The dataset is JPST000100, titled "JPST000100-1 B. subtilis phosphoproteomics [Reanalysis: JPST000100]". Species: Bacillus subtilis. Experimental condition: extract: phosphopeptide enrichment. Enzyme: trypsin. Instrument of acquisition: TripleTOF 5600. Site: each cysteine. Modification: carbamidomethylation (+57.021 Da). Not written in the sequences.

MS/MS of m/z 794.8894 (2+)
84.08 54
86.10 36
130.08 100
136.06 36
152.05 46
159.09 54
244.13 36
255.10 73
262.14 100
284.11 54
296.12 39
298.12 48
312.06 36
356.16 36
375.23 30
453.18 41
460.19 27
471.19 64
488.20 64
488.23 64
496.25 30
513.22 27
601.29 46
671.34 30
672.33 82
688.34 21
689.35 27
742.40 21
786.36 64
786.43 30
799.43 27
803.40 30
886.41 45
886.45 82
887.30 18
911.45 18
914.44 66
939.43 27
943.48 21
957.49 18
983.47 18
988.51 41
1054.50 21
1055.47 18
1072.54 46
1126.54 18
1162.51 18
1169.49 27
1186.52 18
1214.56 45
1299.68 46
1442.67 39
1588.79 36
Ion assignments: 262.14 is y(2) | 803.40 is y(6) | 488.20 is b(4) | 601.29 is b(5) | 672.33 is b(6) | 914.44 is b(8) | 1214.56 is b(10) | 1442.67 is b(12) | 244.13 is y(2)-H2O | 255.10 is b(2)-NH3 | 471.19 is b(4)-NH3 | 84.08 is Imm-K-NH3 | 86.10 is Imm-L/I | 159.09 is Imm-W
Proposed sequence: DRSEIANQWNLDK (0.99)
Theoretical neutral mass: 1587.7641 Da; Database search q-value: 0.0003; From protein: Glycerol kinase (glpK, P18157); Protein's organism: Bacillus subtilis; Precursor neutral mass: 1587.764 Da